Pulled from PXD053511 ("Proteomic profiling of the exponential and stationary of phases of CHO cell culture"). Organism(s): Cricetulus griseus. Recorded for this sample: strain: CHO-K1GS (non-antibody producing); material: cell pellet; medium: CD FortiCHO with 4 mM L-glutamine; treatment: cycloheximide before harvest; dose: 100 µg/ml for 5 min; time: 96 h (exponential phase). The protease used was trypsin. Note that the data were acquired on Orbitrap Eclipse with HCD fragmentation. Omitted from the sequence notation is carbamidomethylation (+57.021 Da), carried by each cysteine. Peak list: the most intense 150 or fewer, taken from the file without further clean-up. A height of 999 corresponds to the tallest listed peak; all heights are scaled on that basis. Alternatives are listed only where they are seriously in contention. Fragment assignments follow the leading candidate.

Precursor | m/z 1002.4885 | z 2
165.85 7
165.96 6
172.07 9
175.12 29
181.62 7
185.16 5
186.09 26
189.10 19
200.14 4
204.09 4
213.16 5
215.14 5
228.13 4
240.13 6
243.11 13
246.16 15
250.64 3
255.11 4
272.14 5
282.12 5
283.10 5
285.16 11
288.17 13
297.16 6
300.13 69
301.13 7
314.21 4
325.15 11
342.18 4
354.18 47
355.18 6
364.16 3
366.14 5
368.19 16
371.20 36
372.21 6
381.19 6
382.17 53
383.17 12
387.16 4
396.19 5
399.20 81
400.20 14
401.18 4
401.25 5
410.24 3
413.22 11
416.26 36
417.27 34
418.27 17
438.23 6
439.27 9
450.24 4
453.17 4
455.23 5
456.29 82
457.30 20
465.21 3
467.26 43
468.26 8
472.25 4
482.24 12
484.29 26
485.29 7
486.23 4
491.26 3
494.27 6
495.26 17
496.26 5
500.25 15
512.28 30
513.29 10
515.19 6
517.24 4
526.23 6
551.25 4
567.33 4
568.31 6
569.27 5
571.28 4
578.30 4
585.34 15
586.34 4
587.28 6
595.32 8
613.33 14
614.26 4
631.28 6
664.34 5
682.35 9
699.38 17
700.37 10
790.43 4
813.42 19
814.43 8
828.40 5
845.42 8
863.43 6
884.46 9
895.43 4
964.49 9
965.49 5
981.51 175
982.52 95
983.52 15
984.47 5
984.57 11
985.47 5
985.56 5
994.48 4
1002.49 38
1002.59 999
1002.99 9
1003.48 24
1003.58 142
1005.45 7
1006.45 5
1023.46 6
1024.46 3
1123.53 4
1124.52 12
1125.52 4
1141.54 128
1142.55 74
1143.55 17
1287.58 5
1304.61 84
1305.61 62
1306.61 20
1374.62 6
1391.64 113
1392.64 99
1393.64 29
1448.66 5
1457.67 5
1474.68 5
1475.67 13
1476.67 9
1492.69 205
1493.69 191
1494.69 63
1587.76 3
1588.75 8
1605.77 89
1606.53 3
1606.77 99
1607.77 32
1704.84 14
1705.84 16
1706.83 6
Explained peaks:
b3: 172.07
y1: 175.12
int(VI-CO): 185.16
int(GQ): 186.09
int(QV-CO): 200.14
int(VI): 213.16
int(IT): 215.14
int(QV): 228.13
int(GGQ): 243.11
y2: 246.16
a4: 272.14
b4-H2O: 282.12
b4-NH3: 283.10
int(GQV): 285.16
b4: 300.13
b4 13C: 301.13
int(VIT): 314.21
int(GGQV): 342.18
a5: 371.20
a5 13C: 372.21
b5-H2O: 381.19
b5-NH3: 382.17
b5-NH3 13C: 383.17
b5: 399.20
b5 13C: 400.20
y4-NH3: 439.27
y4: 456.29
y4 13C: 457.30
a6: 484.29
a6 13C: 485.29
y9²⁺: 491.26
b6-H2O: 494.27
b6-NH3: 495.26
b6-NH3 13C: 496.26
b6: 512.28
b6 13C: 513.29
int(PANNE): 526.23
y5-H2O: 567.33
y5-NH3: 568.31
y10²⁺: 571.28
y5: 585.34
y5 13C: 586.34
b7-H2O: 595.32
b7: 613.33
b8-H2O: 682.35
y6: 699.38
y7: 813.42
y7 13C: 814.43
b9-H2O: 845.42
b9: 863.43
y8: 884.46
y9-NH3: 964.49
y9-NH3 13C: 965.49
y9: 981.51
y9 13C: 982.52
y9 13C2: 983.52
parent²⁺: 1002.49
parent²⁺ 13C: 1002.99
b10-H2O: 1005.45
b10-H2O 13C: 1006.45
b10: 1023.46
b10 13C: 1024.46
y10-H2O: 1123.53
y10-NH3: 1124.52
y10-NH3 13C: 1125.52
y10: 1141.54
y10 13C: 1142.55
y10 13C2: 1143.55
b13-H2O: 1287.58
y11: 1304.61
y11 13C: 1305.61
y11 13C2: 1306.61
y12-NH3: 1374.62
y12: 1391.64
y12 13C: 1392.64
y12 13C2: 1393.64
y13-H2O: 1474.68
y13-NH3: 1475.67
y13-NH3 13C: 1476.67
y13: 1492.69
y13 13C: 1493.69
y13 13C2: 1494.69
y14-H2O: 1587.76
y14-NH3: 1588.75
y14: 1605.77
y14 13C: 1606.77
y14 13C2: 1607.77
y15: 1704.84
y15 13C: 1705.84
y15 13C2: 1706.83
Top hit: GGGQVITSYCPANNEPIAR
Certainty: confident, 99%
Modified residues: only the fixed ones | Elemental formula: C84H134N26O29S | Precursor error: +4.7 ppm | Precursor neutral mass: 2002.962 Da